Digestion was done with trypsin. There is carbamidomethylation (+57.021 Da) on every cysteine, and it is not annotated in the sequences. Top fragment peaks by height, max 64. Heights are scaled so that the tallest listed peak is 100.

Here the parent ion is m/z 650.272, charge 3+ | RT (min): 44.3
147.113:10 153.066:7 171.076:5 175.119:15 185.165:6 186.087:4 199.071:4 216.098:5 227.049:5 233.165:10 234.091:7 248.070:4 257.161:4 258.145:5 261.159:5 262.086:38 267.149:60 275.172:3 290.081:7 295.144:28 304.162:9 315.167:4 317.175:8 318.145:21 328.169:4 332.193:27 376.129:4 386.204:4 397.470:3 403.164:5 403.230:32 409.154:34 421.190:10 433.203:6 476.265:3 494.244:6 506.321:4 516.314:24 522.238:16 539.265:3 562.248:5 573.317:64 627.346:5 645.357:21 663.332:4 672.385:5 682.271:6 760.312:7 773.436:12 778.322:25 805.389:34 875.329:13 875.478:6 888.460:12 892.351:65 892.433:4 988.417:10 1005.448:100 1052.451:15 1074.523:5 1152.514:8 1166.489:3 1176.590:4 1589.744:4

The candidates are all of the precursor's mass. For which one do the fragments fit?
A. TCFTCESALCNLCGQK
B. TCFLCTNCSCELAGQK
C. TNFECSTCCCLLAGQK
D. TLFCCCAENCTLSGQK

The answer is TCFLCTNCSCELAGQK, option B.

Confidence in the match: very high
Assigned peaks: [(147.113, "y1+ +K"), (275.172, "y2+ +Q"), (332.193, "y3+ +G"), (403.230, "y4+ +A"), (516.314, "y5+ +L"), (645.357, "y6+ +E"), (805.389, "y7+ +C"), (1052.451, "y9+ +CS"), (1166.489, "y10+ +N"), (262.086, "b2+ +TC"), (409.154, "b3+ +F"), (522.238, "b4+ +L"), (682.271, "b5+ +C"), (257.161, "y2-H2O+"), (258.145, "y2-NH3+"), (315.167, "y3-NH3+"), (386.204, "y4-NH3+"), (627.346, "y6-H2O+"), (234.091, "a2+"), (494.244, "a4+"), (376.129, "internal-CTN"), (403.164, "internal-CEL"), (421.190, "internal-CFL")]
Likely co-fragmented peptide: FFLNESEEER [z=2] - y1+ 175.119, b2+ 295.144, y2+ 304.162, y3+ 433.203, y4+ 562.248, y6+ 778.322, y8+ 1005.448, y9+ 1152.514